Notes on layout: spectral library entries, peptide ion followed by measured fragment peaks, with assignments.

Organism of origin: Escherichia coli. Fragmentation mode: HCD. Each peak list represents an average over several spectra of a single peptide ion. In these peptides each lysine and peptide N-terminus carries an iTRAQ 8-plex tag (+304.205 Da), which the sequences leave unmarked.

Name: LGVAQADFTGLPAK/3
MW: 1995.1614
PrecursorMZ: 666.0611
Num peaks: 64
100.077 28
101.072 16 imm. Q
110.072 37
129.103 16
130.066 18
136.077 42
139.087 26
141.094 19
141.103 24
143.100 23
145.101 35
145.111 20
147.110 26
149.117 31
157.098 16
159.093 38
159.105 13
161.112 14
163.099 16
163.112 18
166.103 28
175.121 14
183.151 15
184.098 16
186.105 13
199.109 93
200.103 13
201.116 62
201.184 62
203.122 28
203.185 21
205.191 22
219.195 65
221.196 18
223.202 24
255.088 16
259.095 19
305.211 48 cleaved tag
310.208 28 y3++
323.219 25
376.249 22
387.245 15
418.295 63 b1
436.253 14
438.250 36
451.318 83 y1
489.334 23
522.357 21 y2
538.313 16
565.312 18
566.311 92
574.389 33 b3
594.355 27
603.374 24
619.411 67 y3
637.389 28
645.424 20 b4
702.444 47
773.484 100 b5
790.507 21
872.554 73 y6-H2O
959.550 27 b7
985.639 31
1131.746 42
Match confidence: 0.99

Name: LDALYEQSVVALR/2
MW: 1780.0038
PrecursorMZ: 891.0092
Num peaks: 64
101.072 23 imm. Q
102.056 12 imm. E
110.073 50
130.066 10
136.077 34 imm. Y
139.088 18
141.094 12
141.104 18
143.101 24
145.102 29
145.111 12
147.110 23
149.118 17
157.098 12
158.094 8 y1-NH3
159.093 20
161.112 11
163.099 10
163.113 14
165.119 9
166.103 19
169.099 8
169.135 9
175.120 66 y1
183.151 10
188.112 9
197.130 10
199.109 12
201.185 62
203.185 20
205.192 21
219.195 48
221.196 12
223.203 13
233.133 10
235.122 10
255.088 11
257.095 20
259.095 100
261.102 11
304.230 11
305.212 27 cleaved tag
323.223 29
344.168 11
390.302 8 a1
418.297 39 b1
433.272 27
440.283 10
451.320 19
533.325 54 b2
546.358 17
604.365 21 b3
717.452 16 b4
772.478 12 y7
792.500 13
880.512 8 b5
901.521 12 y8
906.542 13
1064.585 21 y9
1177.671 11 y10
1203.692 8
1248.708 39 y11
1363.738 32 y12
1476.823 43
Match confidence: 0.99

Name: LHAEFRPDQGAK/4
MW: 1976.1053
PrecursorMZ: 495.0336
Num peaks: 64
101.072 3 imm. Q
110.072 100 imm. H
127.087 4
129.103 2
130.087 2
139.087 5
141.094 4
141.103 4
143.102 7
143.110 2
145.101 8
145.110 4
147.109 7
149.117 4
153.109 16
157.098 3
159.105 3
160.088 2
161.111 4
163.099 5
163.112 6
165.118 5
166.102 11
169.134 2
175.091 6
175.120 3
181.109 2
197.129 4
201.184 22
203.122 2
203.184 5
205.122 4
205.191 6
207.129 4
209.104 3
219.194 15
221.195 3
223.202 4
226.156 2
254.151 8
264.184 2
274.689 4
278.181 8 b2++
287.152 2
304.226 4
305.210 10 cleaved tag
323.221 7
339.240 4
390.301 4 a1
418.295 27 b1
424.233 2 b8+++
440.281 6
451.318 12 y1
520.613 2 y11+++
521.286 2 b6-NH3++
548.371 8
565.360 2
611.847 3 y8++
622.382 6
676.367 4 y9++
711.887 7 y10++
716.337 4
919.521 2 y6
1118.564 3
Match confidence: 0.99

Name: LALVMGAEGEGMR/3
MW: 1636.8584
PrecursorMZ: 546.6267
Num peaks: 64
101.072 14 GA-CO internal
102.056 20 imm. E
104.054 55 imm. M
110.073 28
129.067 11 GA internal
130.066 9
136.077 8
139.088 9
141.095 6
141.104 10
143.101 14
145.101 16
145.111 9
147.110 12
149.118 10
153.110 11
155.119 7
157.098 5
158.094 16 y1-NH3
159.093 32
161.076 7 MG-CO internal
163.099 14
163.112 8
166.103 15
175.120 37 y1
187.073 9 EG internal
189.071 15 MG internal
201.185 25
203.122 7
203.185 5
205.192 9
219.195 24
221.196 6
223.202 8
244.095 5 GEG internal
257.095 11
259.095 34
260.108 6 MGA internal
261.103 5
267.143 18
305.212 23 cleaved tag
323.224 9
346.158 7 y3-NH3
363.184 22 y3
376.249 17
390.301 6 a1
418.297 60 b1
433.271 57
434.268 13
440.282 9
451.319 17
461.343 7 a2
489.335 100 b2
518.361 24
549.251 37 y5
574.426 9 a3
602.420 88 b3
633.390 6
678.296 16 y6
701.490 30 b4
749.330 12 y7
781.356 6
806.353 55 y8
937.394 25 y9
Match confidence: 0.99